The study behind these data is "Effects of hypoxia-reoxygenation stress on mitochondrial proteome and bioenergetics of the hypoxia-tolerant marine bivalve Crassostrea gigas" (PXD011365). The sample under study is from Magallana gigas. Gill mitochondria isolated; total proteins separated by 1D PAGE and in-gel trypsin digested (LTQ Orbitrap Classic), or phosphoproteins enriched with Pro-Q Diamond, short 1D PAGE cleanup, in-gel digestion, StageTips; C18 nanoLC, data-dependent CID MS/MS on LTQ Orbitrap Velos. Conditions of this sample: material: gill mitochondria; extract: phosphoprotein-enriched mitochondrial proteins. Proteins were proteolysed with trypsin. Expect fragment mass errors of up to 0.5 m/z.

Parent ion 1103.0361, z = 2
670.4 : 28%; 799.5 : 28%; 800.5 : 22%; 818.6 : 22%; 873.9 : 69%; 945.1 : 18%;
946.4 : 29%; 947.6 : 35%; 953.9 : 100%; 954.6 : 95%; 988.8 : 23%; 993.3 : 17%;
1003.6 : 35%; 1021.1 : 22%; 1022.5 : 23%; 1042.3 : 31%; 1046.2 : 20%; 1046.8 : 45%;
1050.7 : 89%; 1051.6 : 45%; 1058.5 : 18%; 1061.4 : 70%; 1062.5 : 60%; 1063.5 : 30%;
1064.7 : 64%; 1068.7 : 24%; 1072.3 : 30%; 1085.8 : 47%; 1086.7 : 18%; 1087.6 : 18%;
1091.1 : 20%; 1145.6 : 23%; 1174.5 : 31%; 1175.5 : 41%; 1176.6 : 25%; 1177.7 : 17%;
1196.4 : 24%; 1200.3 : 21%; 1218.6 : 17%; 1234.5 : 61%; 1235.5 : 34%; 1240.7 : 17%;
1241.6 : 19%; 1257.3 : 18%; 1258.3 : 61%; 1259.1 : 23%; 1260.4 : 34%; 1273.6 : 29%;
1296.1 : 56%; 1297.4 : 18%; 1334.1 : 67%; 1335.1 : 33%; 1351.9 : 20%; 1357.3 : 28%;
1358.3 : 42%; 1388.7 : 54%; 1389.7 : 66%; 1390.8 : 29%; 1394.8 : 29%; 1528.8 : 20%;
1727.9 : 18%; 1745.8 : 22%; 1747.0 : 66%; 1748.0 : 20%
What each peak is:
mz,ion
670.4,y5
946.4,y7 +FE
1061.4,y8 +D
1174.5,y9 +I
1273.6,y10 +V
1388.7,y11 +D
1745.8,y14 +PFI
873.9,y14++
953.9,y15++ +C[Carbamidomethyl]
1727.9,y14-H2O
1241.6,b11-H2O
799.5,y6 or b7-H2O
Match: TVVC[Carbamidomethyl]PFIDVIDFENFAYR
Chance of being right: 99%
Mods: carbamidomethylation on C4; Calculated mass: 2204.0612 Da; Explained intensity: 22%; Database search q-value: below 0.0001; Precursor neutral mass: 2204.058 Da; Residues the ladder does not order: T1-V3, P5-I7, F12-E13, N14-R18